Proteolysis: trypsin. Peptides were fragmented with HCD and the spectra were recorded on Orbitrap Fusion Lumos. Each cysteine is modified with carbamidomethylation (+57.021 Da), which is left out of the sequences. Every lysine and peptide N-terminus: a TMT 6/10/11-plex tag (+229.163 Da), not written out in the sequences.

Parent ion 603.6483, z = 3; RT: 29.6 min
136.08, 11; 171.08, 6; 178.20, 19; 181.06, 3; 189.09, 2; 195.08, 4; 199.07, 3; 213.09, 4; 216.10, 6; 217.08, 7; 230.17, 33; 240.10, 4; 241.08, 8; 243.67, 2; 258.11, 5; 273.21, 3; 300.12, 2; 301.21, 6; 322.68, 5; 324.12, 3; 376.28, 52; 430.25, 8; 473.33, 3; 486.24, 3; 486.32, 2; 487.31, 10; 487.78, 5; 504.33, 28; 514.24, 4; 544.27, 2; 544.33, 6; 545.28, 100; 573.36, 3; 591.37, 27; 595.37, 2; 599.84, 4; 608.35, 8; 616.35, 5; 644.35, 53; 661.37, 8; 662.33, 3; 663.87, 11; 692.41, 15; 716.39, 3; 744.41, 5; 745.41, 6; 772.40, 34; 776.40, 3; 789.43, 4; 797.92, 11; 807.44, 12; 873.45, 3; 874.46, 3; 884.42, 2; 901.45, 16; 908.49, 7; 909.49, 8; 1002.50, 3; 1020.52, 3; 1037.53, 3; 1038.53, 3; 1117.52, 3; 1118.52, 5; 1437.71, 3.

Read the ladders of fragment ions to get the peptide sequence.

Precursor m/z 603.6483, charge 3+, neutral mass 1807.923 Da.

y series (read from the C-terminus; start 19.018, water plus a proton):
y1 376.28: +357.26 = K(+229.16)
y2 504.33: +128.05 = Q
y3 591.37: +87.04 = S
y4 692.41: +101.04 = T
y5 807.44: +115.03 = D
y6 908.49: +101.05 = T
y7 1037.53: +129.04 = E
Step from the final y ion to the whole peptide (MH+): 771.40 = a gap that this step does not resolve

Reading the b ions from the N-terminus, with a proton (1.007) as the start:
b1 301.21: +300.20 = A with the terminal +229.16
b2 430.25: +129.04 = E
b3 545.28: +115.03 = D
b4 644.35: +99.07 = V
b5 772.40: +128.05 = Q
b6 901.45: +129.05 = E
b7 1002.50: +101.05 = T
b8 1117.52: +115.02 = D

The sequence assigned to this spectrum is AEDVQETDTSQK, and its computed mass is 1807.921 Da.

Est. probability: 0.99
Explained peaks:
- y1, 376.28
- y2, 504.33
- y3, 591.37
- y4, 692.41
- y5, 807.44
- y6, 908.49
- y7, 1037.53
- b1, 301.21
- b2, 430.25
- b3, 545.28
- b4, 644.35
- b5, 772.40
- b6, 901.45
- b7, 1002.50
- b8, 1117.52
- y2-H2O, 486.32
- y2-NH3, 487.31
- y3-H2O, 573.36
- y5-H2O, 789.43
- b6-NH3, 884.42
- a1, 273.21
- a4, 616.35
- a5, 744.41
- a6, 873.45
- TS-H2O internal, 171.08
- TS internal, 189.09
- TD-H2O internal, 199.07
- SQ internal, 216.10
- TD internal, 217.08
- QE-H2O internal, 240.10
- QE internal, 258.11
- tag ion, 230.17
- a6 isotope, 874.46
- y6 isotope, 909.49